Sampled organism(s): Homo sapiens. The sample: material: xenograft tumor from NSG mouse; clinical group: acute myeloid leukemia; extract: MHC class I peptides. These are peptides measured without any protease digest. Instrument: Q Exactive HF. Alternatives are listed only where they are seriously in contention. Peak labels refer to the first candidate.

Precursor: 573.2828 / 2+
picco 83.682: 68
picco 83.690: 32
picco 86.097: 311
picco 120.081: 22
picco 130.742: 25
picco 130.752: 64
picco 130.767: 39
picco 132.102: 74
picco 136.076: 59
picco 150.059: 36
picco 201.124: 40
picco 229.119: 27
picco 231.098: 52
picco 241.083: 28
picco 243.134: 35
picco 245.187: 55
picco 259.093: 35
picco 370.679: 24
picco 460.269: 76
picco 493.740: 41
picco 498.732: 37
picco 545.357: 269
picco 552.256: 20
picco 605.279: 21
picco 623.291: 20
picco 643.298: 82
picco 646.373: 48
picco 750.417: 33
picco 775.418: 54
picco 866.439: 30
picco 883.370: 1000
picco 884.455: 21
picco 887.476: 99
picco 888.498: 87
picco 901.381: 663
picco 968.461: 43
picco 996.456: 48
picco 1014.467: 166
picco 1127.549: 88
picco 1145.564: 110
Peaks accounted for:
  132.10 y1
  245.19 y2
  750.42 y6
  887.48 y7
  259.09 b2
  552.26 b4
  623.29 b5
  901.38 b7
  1014.47 b8
  241.08 b2-H2O
  605.28 b5-H2O
  883.37 b7-H2O
  996.46 b8-H2O
  498.73 b8-H2O^2
  231.10 a2
  1145.56 precursor
  201.12 int. DL-CO
  229.12 int. DL
  86.10 imm L/I
  136.08 imm Y
Peptide: EEHRAYDLL
Confidence: 99%
Mods: none | Formula: C50H76N14O17 | Precursor error: -0.2 ppm | Intensity explained: 71% | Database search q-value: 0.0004 | Organism: Homo sapiens | Observed mass: 1144.551 Da